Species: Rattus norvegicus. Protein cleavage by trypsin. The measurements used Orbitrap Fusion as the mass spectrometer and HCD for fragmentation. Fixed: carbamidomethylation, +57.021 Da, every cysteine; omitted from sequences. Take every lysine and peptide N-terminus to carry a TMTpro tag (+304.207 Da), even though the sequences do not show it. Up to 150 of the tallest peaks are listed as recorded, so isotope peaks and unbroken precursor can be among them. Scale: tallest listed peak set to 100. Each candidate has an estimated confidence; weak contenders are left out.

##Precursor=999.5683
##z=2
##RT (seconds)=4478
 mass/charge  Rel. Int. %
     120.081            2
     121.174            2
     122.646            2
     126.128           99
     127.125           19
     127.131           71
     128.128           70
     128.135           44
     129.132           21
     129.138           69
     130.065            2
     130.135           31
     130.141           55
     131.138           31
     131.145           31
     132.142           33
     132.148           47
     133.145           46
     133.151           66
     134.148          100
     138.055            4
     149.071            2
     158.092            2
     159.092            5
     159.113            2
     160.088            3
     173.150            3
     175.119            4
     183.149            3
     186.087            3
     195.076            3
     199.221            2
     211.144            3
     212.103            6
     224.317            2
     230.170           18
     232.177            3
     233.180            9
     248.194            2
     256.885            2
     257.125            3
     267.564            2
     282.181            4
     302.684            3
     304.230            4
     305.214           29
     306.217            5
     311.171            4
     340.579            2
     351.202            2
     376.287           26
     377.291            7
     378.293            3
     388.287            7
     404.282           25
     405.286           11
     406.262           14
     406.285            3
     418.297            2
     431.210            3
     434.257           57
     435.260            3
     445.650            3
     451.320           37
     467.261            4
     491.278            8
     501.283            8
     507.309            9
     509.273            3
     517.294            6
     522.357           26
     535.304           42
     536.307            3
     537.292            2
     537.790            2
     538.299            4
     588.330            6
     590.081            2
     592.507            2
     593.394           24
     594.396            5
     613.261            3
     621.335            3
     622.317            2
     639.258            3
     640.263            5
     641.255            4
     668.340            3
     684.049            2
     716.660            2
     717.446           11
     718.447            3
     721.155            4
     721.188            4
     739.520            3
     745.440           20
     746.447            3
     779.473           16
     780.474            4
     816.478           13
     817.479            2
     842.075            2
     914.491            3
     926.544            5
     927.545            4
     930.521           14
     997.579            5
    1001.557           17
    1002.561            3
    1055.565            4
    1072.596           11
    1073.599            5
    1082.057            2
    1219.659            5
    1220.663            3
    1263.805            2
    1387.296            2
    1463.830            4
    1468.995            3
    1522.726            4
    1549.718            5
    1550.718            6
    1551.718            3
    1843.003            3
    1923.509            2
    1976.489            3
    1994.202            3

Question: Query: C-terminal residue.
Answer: Lysine, written K.

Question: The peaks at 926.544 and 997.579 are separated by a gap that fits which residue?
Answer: The observed gap, 71.035, agrees with the residue mass of alanine (A), 71.037.

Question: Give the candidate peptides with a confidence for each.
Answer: ETPLANAAFWAAK (confident)

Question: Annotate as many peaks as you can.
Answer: 451.320 y1; 522.357 y2; 593.394 y3; 779.473 y4; 926.544 y5; 997.579 y6; 1463.830 y11; 434.257 b1; 535.304 b2; 745.440 b4; 816.478 b5; 930.521 b6; 1001.557 b7; 1072.596 b8; 1219.659 b9; 517.294 b2-18; 1055.565 b8-17; 406.262 a1; 507.309 a2; 717.446 a4; 158.092 internal AN-28; 183.149 internal PL-28; 186.087 internal AN; 211.144 internal PL; 257.125 internal ANA; 282.181 internal PLA; 467.261 internal PLANA; 538.299 internal PLANAA; 120.081 imm. F; 159.092 imm. W; 305.214 whole tag; 126.128 tag reporter; 127.125 tag reporter; 127.131 tag reporter; 128.128 tag reporter; 128.135 tag reporter; 129.132 tag reporter; 129.138 tag reporter; 130.135 tag reporter; 130.141 tag reporter; 131.138 tag reporter; 131.145 tag reporter; 132.142 tag reporter; 132.148 tag reporter; 133.145 tag reporter; 133.151 tag reporter; 134.148 tag reporter; 306.217 whole tag M+1; 435.260 b1 M+1; 536.307 b2 M+1; 594.396 y3 M+1; 718.447 a4 M+1; 746.447 b4 M+1; 780.474 y4 M+1; 817.479 b5 M+1; 927.545 y5 M+1; 1002.561 b7 M+1; 1073.599 b8 M+1; 1220.663 b9 M+1

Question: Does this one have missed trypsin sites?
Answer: There are none.

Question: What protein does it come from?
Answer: Ankyrin repeat domain 29 (Ankrd29, A0A8I6A693), residues 9 to 21.

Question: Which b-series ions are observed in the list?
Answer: b1, b2, b4, b5, b6, b7, b8 and b9.

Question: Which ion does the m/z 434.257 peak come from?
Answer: Peak m/z 434.257 -> b1: the first residue (E), charge 1+.